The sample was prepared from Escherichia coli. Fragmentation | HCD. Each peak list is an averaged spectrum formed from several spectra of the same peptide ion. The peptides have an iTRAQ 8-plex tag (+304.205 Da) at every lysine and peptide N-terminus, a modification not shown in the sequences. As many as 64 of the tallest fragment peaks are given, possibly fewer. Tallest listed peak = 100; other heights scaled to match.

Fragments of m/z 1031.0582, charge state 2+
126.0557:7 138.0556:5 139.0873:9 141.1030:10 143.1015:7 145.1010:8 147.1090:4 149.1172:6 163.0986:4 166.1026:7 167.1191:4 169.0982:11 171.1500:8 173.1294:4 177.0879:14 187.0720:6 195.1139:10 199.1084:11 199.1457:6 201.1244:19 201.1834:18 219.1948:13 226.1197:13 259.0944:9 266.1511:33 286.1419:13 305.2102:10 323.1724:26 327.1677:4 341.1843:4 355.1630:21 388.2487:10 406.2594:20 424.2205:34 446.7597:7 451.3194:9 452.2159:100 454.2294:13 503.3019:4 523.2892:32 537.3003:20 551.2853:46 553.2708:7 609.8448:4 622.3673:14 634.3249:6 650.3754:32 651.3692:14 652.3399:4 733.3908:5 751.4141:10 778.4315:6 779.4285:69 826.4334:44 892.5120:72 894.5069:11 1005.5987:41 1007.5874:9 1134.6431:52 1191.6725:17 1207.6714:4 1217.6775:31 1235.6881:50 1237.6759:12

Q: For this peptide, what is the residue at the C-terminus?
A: Glycine, G.

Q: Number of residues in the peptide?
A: The peptide is 17 residues long.

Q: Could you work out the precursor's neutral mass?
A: Neutral mass = 2 × (m/z − 1.00728) = 2060.102 Da.

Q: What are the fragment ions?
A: 177.0879 -> y2 | 826.4334 -> y9 | 406.2594 -> b1 | 537.3003 -> b2 | 779.4285 -> b4 | 892.5120 -> b5 | 1005.5987 -> b6 | 1134.6431 -> b7 | 1235.6881 -> b8 | 1217.6775 -> b8-H2O | 141.1030 -> int. PA-CO | 167.1191 -> int. PP-CO | 169.0982 -> int. PA | 171.1500 -> int. VV-CO | 173.1294 -> int. VT-CO | 187.0720 -> int. GE | 195.1139 -> int. PP | 199.1084 -> int. TP | 199.1457 -> int. VV | 201.1244 -> int. VT | 226.1197 -> int. PAG | 266.1511 -> int. PPA | 286.1419 -> int. GEV | 323.1724 -> int. PPAG | 355.1630 -> int. PAGE | 452.2159 -> int. PPAGE | 454.2294 -> int. PAGEV | 551.2853 -> int. PPAGEV | 305.2102 -> intact tag

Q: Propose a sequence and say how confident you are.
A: TMLELLETPPAGEVVTG (prob. 99%)

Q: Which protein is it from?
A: Putative cation/proton antiporter YbaL (ybaL, P39830), residues 542 to 558.

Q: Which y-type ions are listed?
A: y2 and y9.

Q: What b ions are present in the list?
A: b1, b2, b4, b5, b6, b7 and b8.

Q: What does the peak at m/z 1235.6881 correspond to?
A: mz=1235.6881; ion=b8; description=the first 8 residues (TMLELLET), charge 1+